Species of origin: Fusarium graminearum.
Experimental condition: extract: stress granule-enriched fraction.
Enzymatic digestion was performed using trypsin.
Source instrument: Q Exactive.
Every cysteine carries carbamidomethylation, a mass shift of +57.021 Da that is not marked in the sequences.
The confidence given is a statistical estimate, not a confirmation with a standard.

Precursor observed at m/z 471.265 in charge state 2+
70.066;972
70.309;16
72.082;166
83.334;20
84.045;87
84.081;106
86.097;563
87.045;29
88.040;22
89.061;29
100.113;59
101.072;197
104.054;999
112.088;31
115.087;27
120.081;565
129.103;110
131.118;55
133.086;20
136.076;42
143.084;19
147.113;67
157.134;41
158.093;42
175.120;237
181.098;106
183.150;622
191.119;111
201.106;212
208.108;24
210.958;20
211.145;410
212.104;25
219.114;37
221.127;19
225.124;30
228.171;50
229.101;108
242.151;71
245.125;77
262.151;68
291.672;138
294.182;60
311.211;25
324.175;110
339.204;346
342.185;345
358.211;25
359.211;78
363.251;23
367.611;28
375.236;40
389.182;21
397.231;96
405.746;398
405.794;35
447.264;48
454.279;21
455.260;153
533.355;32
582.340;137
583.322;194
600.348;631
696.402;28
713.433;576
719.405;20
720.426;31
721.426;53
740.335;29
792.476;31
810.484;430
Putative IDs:
* MPLQPLSR (confidence 99%)
Intensity explained: 79%
Bonds covered: 6 of 7
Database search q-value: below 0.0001
Protein match: BZIP domain-containing protein (FUG_LOCUS18572, A0A679PH60)
Protein's organism: Gibberella zeae
Residues the ladder does not order: Q4-P5
Identified fragments: imm. P 70.066 | imm. Q-NH3 84.045 | imm. L/I 86.097 | imm. Q 101.072 | imm. M 104.054 | imm. R-NH3 112.088 | y1-NH3 158.093 | y1 175.120 | int. PL-CO 183.150 | a2 201.106 | int. PL 211.145 | b2 229.101 | int. LQ 242.151 | y2-NH3 245.125 | y2 262.151 | y5-H2O 2+ 291.672 | b3-H2O 324.175 | int. PLQ 339.204 | b3 342.185 | y3-NH3 358.211 | y3 375.236 | y7-NH3 2+ 397.231 | y7 2+ 405.746 | y4-H2O 454.279 | y4-NH3 455.260 | y5-H2O 582.340 | y5-NH3 583.322 | y5 600.348 | y6-NH3 696.402 | y6 713.433 | y7-H2O 792.476 | y7 810.484